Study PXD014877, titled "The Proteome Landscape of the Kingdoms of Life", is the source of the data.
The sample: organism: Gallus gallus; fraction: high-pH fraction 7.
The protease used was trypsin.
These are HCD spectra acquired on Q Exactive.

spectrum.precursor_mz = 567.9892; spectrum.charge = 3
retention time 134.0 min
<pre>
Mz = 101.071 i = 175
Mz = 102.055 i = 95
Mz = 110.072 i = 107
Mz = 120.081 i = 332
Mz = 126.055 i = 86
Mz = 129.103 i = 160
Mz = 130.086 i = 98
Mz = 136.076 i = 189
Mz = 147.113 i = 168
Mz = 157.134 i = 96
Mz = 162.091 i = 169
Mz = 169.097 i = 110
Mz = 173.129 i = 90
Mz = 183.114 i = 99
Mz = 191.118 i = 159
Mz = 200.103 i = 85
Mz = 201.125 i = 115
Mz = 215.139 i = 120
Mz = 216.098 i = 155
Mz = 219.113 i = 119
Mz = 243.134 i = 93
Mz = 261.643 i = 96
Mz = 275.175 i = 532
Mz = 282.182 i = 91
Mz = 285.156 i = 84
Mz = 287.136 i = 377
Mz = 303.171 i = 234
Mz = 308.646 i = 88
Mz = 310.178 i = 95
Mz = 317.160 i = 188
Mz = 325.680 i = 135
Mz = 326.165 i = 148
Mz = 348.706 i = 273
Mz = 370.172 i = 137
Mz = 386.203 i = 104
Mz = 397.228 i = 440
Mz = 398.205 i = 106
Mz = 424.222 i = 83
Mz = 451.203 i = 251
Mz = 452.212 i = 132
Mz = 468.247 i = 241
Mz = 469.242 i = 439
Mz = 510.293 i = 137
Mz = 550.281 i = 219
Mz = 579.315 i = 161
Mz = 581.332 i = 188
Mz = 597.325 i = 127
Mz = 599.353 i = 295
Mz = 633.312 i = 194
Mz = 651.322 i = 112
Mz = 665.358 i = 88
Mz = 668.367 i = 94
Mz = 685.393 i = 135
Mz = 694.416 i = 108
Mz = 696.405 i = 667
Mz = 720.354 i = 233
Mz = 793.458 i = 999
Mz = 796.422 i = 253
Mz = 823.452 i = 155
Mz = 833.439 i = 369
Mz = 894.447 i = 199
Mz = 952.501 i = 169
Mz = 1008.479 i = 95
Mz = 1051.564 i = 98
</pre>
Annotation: imm Q at 101.071; y1-18 at 129.103; y1-17 at 130.086; y1 at 147.113; b2 at 169.097; y2 at 275.175; b3 at 282.182; internal-SAQ at 287.136; y6^2 at 348.706; y3-17 at 386.203; b5 at 510.293; b6-18 at 579.315; b6 at 597.325; y5 at 599.353; b7 at 668.367; y6 at 696.405; y7 at 793.458; b8 at 796.422
Best candidate: PALDISAQLPPPVQQK [very high]
PTMs: none
Molecular formula: C77H128N20O23
Calculated monoisotopic mass: 1700.9461 Da
Precursor mass error: -0.2 ppm
Explained intensity: 40%
Cleavages seen: 11 of 15
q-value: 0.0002
Order not shown by the fragments: P1-A2, D4-I5, P12-Q14